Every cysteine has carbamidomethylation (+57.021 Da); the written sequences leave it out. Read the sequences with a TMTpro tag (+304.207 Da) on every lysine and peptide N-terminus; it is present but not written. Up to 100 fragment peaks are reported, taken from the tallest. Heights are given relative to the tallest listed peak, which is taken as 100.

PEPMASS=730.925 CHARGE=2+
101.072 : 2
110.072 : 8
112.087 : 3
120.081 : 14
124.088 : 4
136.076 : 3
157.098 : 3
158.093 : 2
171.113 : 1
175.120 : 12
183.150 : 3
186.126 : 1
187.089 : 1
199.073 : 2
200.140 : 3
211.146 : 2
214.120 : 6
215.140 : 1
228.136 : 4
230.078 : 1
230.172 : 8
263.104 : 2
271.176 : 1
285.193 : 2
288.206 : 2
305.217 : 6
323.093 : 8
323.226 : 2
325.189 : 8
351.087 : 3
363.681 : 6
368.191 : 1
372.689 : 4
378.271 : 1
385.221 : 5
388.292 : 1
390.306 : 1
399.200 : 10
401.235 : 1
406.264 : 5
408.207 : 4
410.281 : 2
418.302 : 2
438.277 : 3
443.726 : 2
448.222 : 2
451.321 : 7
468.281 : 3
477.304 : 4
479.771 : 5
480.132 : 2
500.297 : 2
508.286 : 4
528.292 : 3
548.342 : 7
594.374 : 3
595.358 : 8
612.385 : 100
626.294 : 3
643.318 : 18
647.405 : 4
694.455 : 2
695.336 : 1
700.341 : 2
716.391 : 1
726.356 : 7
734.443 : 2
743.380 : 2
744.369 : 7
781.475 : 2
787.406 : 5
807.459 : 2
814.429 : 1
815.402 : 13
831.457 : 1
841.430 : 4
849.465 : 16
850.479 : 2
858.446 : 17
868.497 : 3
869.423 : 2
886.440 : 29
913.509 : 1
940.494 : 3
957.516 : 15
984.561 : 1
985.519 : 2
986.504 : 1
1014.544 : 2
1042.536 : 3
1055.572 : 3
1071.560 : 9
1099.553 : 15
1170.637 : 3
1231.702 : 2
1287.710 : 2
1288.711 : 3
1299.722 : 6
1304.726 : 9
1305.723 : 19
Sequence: TAAVSDPINLR
P(correct): 99%
Alternatives: none
Molecular formula: C57[13C]7H110N16[15N]2O20 | Calculated monoisotopic mass: 1459.8319 Da | Explained intensity: 35% | Bond coverage: 8 of 10 | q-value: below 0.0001 | Source protein: Protein DOP1B (Dop1b, Q3UHQ6) | Measured neutral mass: 1459.835 Da
Annotated peaks: 175.120 = y1; 288.206 = y2; 612.385 = y5; 814.429 = y7; 913.509 = y8; 984.561 = y9; 1055.572 = y10; 528.292 = y10(2+); 406.264 = b1; 477.304 = b2; 548.342 = b3; 647.405 = b4; 734.443 = b5; 849.465 = b6; 158.093 = y1-NH3; 271.176 = y2-NH3; 385.221 = y3-NH3; 595.358 = y5-NH3; 831.457 = b6-H2O; 378.271 = a1; 325.189 = int. PIN; 112.087 = R-NH3 immonium; 305.217 = cleaved tag

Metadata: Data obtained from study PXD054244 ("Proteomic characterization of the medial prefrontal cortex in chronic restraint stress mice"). Biological source: Mus musculus. Experimental condition: material: medial prefrontal cortex. Peptides were produced with trypsin as the protease. MS used: Orbitrap Fusion Lumos.